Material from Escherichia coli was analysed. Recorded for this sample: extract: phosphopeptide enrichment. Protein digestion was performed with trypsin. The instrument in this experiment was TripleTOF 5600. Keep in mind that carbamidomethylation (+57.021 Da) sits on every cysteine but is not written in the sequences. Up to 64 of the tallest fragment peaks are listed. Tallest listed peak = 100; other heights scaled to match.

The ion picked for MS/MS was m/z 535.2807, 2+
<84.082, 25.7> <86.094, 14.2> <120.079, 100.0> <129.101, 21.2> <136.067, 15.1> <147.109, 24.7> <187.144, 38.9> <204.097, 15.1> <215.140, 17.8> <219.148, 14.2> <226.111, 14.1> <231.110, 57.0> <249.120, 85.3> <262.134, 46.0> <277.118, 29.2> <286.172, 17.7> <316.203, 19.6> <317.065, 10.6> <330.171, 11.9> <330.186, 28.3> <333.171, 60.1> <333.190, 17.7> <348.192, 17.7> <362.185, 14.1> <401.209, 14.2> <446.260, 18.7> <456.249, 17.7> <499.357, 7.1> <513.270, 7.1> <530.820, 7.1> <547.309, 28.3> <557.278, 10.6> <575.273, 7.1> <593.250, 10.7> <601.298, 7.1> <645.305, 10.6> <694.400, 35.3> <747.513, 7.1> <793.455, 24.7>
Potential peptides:
- EFVFTIADK, almost certain
Mods: none
Molecular formula: C51H76N10O15
Calculated mass: 1068.5492 Da
Precursor error: -2.2 ppm
Cleavages seen: 4 of 8
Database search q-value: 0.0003
Species: Escherichia coli
Neutral mass: 1068.547 Da
Order not fixed by the main ion series: E1-F2, V3-F4, A7-K9
What each peak is:
333.171,y(3)
446.260,y(4)
547.309,y(5)
793.455,y(7)
277.118,b(2)
129.101,y(1)-H2O
249.120,a(2)
348.192,a(3)
187.144,int. TI-CO
215.140,int. TI
84.082,Imm-K-NH3
86.094,Imm-L/I
120.079,Imm-F